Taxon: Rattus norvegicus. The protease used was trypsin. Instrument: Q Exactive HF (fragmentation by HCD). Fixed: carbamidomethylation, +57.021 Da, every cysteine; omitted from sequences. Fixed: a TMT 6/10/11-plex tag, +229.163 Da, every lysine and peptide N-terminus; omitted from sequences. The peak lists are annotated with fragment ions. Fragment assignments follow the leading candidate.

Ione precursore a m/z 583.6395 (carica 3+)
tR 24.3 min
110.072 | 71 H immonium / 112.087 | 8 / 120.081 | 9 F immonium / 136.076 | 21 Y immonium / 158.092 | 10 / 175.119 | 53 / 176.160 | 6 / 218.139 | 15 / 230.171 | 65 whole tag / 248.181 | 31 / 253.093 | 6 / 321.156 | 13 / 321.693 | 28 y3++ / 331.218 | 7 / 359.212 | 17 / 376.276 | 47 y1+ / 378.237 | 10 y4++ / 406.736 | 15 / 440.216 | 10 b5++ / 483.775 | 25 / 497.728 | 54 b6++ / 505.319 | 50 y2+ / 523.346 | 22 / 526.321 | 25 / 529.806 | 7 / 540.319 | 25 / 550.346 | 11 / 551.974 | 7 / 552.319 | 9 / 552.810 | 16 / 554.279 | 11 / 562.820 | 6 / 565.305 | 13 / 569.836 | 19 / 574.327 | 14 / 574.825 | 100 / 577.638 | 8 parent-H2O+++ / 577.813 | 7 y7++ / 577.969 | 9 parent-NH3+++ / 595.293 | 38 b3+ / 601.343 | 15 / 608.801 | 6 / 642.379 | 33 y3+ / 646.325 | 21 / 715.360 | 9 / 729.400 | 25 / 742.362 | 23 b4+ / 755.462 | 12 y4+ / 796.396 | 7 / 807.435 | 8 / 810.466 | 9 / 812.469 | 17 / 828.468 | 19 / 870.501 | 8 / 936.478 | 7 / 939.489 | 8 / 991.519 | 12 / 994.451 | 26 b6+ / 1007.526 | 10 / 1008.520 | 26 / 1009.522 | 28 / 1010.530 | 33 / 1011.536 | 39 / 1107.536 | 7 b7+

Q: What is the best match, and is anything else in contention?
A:
1. YSDFHDLHEK	0.99

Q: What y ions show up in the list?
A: y1, y2, y3, y4 and y7.

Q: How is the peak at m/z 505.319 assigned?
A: For m/z 505.319, the assignment is y2+: the last 2 residues (EK), charge 1+.

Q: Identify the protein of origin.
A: Nischarin (Nisch, Q4G017), residues 51 to 60.

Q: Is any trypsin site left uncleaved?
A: None were missed.